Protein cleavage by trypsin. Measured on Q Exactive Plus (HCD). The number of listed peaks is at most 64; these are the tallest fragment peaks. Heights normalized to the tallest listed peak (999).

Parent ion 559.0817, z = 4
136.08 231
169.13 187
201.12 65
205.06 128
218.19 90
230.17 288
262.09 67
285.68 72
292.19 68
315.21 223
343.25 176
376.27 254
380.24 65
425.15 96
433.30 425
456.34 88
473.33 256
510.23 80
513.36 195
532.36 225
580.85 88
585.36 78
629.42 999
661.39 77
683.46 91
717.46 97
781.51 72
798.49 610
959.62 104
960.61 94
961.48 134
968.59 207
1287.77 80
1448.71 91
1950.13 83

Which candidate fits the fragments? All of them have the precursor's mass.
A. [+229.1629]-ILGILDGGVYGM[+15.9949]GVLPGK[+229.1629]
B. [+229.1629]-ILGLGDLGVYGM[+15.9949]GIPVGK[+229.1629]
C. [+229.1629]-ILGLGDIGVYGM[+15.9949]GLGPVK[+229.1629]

The answer is B, [+229.1629]-ILGLGDLGVYGM[+15.9949]GIPVGK[+229.1629]. The b and y ions that match come to 7 for A, 12 for B and 10 for C.

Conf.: 0.99
Explained peaks:
- y4, 629.42
- b6, 798.49
- y2, 433.30
- intact tag, 230.17
- y1, 376.27
- immonium Y, 136.08
- y3, 532.36
- y4++, 315.21
- b8, 968.59
- b3, 513.36
- b1, 343.25
- internal GM[+15.9949], 205.06
- internal YGM[+15.9949]G, 425.15
- b5, 683.46
- b2, 456.34
- b11, 1287.77
- internal GM[+15.9949]G, 262.09